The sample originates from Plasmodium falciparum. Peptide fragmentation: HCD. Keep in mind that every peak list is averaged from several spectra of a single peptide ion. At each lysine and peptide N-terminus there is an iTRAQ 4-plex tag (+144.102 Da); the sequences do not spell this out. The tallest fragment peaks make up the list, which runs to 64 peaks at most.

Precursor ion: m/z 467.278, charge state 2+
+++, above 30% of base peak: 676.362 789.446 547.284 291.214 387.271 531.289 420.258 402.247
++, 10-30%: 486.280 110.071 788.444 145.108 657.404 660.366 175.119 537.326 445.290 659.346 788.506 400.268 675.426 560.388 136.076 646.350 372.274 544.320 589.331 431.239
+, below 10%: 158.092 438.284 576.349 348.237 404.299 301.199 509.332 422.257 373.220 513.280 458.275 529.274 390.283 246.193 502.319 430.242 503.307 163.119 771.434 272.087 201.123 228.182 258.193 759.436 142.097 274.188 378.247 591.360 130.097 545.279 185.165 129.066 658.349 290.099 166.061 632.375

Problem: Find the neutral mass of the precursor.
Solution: Evaluating 2 × (m/z − 1.00728) gives 932.541 Da.

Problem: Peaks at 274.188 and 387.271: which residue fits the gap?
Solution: The step is 113.083; leucine or isoleucine (L/I) has residue mass 113.084 and matches it.

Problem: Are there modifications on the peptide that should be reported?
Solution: No, nothing to report.

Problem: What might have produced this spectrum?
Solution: ISSDIVR
Confidence: 0.98

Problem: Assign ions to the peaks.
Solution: 175.119 is y1 +R | 274.188 is y2 +V | 387.271 is y3 +I | 589.331 is y5 +SD | 676.362 is y6 +S | 258.193 is b1 +I | 547.284 is b4 +SSD | 660.366 is b5 +I | 759.436 is b6 +V | 158.092 is y1-NH3 | 658.349 is y6-H2O | 529.274 is b4-H2O | 632.375 is a5 | 458.275 is parent-H2O++ | 272.087 is int SSD-H2O | 290.099 is int SSD | 145.108 is whole tag